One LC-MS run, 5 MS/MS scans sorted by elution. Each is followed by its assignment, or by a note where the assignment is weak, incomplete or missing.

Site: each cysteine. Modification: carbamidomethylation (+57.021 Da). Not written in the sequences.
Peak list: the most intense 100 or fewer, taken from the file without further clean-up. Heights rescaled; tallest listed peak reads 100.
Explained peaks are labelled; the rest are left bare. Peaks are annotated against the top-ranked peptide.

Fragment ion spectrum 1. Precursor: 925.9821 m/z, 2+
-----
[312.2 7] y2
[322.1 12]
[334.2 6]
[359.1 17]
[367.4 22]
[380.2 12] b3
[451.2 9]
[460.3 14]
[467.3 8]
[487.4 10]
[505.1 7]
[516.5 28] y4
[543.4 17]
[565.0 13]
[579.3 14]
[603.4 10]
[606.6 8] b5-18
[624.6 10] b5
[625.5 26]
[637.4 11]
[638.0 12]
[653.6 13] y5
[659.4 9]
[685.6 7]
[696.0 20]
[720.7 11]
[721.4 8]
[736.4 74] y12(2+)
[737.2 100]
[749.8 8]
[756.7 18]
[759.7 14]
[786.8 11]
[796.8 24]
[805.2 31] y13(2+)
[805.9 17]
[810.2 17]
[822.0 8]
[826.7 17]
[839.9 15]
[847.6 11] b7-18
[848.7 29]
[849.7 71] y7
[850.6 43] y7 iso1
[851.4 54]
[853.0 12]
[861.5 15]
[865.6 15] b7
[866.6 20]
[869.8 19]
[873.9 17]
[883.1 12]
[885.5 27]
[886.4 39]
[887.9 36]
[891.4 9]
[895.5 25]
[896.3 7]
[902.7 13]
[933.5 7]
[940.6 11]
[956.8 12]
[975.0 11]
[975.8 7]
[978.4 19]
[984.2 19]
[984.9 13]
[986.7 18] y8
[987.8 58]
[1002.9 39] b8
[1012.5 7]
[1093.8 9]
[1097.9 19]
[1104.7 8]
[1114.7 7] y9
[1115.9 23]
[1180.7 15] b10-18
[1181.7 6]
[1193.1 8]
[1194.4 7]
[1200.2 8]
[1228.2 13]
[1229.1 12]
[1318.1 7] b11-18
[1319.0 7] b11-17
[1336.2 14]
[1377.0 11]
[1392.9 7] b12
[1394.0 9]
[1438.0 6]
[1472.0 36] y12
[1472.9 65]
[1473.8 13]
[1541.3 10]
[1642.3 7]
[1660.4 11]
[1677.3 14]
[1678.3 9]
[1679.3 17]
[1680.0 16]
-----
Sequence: ELHPFLQHPVHGFHR
Probability: 0.99
Lower-ranked matches: -

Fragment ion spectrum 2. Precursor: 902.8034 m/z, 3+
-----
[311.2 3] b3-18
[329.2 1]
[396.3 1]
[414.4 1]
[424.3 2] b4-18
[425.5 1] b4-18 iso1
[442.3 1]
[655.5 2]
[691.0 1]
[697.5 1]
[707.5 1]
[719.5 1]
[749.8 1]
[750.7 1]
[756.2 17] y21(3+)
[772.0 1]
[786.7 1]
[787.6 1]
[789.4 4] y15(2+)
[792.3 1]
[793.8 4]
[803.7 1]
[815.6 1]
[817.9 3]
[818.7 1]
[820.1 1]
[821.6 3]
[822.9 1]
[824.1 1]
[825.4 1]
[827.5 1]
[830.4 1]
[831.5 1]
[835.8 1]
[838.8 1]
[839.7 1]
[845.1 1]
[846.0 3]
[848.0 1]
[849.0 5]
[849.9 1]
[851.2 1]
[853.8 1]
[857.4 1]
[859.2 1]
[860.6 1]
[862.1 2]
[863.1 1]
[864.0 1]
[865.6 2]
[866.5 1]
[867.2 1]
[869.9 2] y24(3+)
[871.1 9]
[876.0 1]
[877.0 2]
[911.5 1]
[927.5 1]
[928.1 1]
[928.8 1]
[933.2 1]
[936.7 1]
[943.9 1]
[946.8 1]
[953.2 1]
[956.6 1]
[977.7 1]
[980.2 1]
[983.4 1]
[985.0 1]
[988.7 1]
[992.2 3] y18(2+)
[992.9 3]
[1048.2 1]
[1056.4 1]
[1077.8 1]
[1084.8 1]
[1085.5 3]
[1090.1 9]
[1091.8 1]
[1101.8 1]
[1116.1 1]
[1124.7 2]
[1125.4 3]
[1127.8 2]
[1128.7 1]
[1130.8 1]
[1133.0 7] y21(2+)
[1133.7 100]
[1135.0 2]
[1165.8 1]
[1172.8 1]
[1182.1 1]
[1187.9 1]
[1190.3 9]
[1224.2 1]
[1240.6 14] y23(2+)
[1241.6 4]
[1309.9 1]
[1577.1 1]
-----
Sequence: VQTLPGQENYPAVHANGIQSQVLSR
Probability: 0.90
Lower-ranked matches: -

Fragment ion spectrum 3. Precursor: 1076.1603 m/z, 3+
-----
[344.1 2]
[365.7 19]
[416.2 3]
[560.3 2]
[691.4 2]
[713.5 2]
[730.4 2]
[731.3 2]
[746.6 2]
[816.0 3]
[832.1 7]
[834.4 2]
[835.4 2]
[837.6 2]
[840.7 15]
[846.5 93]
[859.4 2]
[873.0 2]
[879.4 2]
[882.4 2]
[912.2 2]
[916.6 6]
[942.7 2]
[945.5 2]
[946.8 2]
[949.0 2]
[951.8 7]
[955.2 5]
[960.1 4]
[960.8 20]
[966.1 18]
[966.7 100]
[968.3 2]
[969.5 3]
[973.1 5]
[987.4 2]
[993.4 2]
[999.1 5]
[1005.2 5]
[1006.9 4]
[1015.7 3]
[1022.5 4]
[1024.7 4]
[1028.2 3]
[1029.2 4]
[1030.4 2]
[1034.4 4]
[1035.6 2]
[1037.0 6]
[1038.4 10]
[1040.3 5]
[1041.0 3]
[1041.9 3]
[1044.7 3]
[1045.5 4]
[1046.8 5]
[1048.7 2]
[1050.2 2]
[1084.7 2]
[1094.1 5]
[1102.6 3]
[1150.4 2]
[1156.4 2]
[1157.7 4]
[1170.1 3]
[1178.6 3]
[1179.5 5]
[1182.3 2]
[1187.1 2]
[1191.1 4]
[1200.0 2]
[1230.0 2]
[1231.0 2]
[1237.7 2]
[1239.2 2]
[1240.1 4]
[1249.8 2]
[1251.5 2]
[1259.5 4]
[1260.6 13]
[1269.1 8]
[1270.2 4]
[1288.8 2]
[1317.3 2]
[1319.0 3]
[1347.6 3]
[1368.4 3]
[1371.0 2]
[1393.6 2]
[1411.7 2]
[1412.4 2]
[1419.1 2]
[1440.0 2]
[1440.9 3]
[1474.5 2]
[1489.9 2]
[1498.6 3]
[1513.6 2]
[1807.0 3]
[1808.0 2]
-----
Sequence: no peptide assigned

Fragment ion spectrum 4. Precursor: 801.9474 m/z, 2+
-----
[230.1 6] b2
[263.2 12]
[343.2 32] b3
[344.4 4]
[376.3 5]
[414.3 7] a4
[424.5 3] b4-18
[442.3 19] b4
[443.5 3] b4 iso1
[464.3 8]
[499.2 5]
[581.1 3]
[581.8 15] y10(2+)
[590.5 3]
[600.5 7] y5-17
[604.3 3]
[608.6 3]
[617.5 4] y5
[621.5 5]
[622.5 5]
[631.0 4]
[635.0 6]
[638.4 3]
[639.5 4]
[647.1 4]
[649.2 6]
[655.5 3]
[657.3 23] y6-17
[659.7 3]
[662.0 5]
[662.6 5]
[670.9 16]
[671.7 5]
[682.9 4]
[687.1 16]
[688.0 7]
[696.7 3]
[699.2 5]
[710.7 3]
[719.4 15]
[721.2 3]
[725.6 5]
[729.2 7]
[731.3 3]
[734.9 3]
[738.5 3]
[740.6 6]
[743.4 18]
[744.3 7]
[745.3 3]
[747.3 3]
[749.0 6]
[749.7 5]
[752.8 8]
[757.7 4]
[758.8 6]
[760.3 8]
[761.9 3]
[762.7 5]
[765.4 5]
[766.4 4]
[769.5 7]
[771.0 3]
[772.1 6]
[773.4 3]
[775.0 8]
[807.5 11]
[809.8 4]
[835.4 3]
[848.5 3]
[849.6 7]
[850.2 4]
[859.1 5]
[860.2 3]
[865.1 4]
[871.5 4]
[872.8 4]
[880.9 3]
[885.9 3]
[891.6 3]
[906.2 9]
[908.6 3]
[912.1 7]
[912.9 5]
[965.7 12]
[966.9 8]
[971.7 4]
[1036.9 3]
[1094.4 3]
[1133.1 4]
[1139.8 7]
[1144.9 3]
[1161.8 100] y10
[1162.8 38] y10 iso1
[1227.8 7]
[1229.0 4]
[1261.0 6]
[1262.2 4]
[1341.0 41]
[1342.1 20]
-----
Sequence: NDIVKM(+15.99)LVGNKIDK
Probability: 0.90
Lower-ranked matches: -

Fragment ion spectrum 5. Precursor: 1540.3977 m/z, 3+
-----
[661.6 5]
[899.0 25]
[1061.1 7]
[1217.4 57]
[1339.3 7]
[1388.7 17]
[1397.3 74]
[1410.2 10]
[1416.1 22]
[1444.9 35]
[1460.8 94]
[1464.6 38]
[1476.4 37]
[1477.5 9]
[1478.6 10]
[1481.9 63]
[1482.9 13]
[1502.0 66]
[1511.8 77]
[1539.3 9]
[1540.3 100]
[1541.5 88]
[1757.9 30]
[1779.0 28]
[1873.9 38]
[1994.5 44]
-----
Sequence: no confident match

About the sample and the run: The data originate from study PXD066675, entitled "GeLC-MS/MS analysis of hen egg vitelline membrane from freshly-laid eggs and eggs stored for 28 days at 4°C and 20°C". The biological source of the sample is Gallus gallus. Experimental condition: strain: Lohmann Tradition laying hens; material: egg vitelline membrane; time: 28 days storage; treatment: storage at 4 °C. Proteins were proteolysed with trypsin. The peptides were measured on LTQ Orbitrap Velos. Expect fragment mass errors of up to 0.5 m/z.